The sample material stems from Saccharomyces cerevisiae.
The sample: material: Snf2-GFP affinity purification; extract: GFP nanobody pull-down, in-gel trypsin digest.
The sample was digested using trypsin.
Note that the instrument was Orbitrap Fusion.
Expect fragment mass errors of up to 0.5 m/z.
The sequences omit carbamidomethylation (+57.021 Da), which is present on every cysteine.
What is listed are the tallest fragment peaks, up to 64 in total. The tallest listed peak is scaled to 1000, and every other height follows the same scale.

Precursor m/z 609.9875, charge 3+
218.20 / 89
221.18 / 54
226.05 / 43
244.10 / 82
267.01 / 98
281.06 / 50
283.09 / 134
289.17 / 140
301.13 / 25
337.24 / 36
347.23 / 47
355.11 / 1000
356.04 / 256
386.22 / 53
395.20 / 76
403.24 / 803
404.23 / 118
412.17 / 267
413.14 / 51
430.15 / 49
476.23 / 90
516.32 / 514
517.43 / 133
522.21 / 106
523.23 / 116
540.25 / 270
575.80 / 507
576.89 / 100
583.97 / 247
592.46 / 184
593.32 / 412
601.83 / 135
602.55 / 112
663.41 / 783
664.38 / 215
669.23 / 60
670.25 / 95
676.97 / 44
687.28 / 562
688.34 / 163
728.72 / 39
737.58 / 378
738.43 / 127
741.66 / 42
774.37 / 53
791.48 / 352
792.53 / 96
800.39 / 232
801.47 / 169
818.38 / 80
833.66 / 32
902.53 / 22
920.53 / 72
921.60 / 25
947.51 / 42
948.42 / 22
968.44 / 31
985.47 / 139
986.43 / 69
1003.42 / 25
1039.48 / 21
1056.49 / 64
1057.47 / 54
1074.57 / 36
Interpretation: KLLPQWDDDQIESLK [very likely, 85%]; or none of these [long shot, 15%]
PTMs: none
Calculated mass: 1826.9414 Da
Error: -0.4 ppm
Backbone bonds with an ion: 4 of 14
From protein: Actin-like protein ARP9 (ARP9, Q05123)
Location: 200-214
Observed mass: 1826.941 Da
Residues the ladder does not order: K1-L3, P4-D7, D8-I11, S13-K15
Peak identities:
b(3) 355.11
y(12)(2+) 737.58
b(3) isotope 356.04
y(4) 476.23
y(3) 347.23
b(11)(2+) 676.97
b(12)(2+) 741.66
y(8) 947.51
b(3)-H2O 337.24
y(8) isotope 948.42